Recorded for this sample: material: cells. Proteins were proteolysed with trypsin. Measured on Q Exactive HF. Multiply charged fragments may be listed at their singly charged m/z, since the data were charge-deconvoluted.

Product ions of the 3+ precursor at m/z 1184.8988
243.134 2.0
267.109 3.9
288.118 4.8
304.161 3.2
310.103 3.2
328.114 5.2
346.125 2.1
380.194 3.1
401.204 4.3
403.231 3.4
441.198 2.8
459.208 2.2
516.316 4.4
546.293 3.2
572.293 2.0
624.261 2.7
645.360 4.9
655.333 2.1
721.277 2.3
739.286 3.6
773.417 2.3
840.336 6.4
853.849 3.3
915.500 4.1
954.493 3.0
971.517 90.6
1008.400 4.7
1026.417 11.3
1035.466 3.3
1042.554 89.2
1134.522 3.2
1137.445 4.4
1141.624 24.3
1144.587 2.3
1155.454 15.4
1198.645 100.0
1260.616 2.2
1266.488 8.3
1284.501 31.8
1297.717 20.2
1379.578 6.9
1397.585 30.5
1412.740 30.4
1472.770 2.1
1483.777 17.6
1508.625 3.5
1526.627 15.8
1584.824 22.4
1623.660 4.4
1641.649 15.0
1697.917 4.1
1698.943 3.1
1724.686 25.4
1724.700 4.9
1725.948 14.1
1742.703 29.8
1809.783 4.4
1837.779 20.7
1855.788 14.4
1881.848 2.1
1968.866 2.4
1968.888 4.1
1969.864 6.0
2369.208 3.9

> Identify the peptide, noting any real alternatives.
EHLDEDTWEEIEDTLLTADVGVAPTQELVER
Confidence in the match: confident

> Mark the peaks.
[(304.16, "y2+"), (403.23, "y3+"), (516.32, "y4+"), (645.36, "y5+"), (773.42, "y6+"), (971.52, "y8+"), (1042.55, "y9+"), (1141.62, "y10+"), (1198.65, "y11+"), (1297.72, "y12+"), (1412.74, "y13+"), (1483.78, "y14+"), (1584.82, "y15+"), (1697.92, "y16+"), (267.11, "b2+"), (380.19, "b3+"), (624.26, "b5+"), (739.29, "b6+"), (840.34, "b7+"), (1026.42, "b8+"), (1155.45, "b9+"), (1284.50, "b10+"), (1397.59, "b11+"), (1526.63, "b12+"), (1641.65, "b13+"), (1742.70, "b14+"), (1855.79, "b15+"), (1968.87, "b16+"), (1035.47, "b17++"), (954.49, "y8-NH3+"), (721.28, "b6-H2O+"), (1008.40, "b8-H2O+"), (1137.45, "b9-H2O+"), (1266.49, "b10-H2O+"), (1379.58, "b11-H2O+"), (1508.63, "b12-H2O+"), (1623.66, "b13-H2O+"), (1724.69, "b14-H2O+"), (1837.78, "b15-H2O+"), (243.13, "int(EI)"), (288.12, "int(TAD)"), (328.11, "int(EDT-H2O)"), (346.13, "int(EDT)"), (401.20, "int(LTAD)"), (459.21, "int(IEDT)")]

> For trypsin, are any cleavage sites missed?
No missed sites.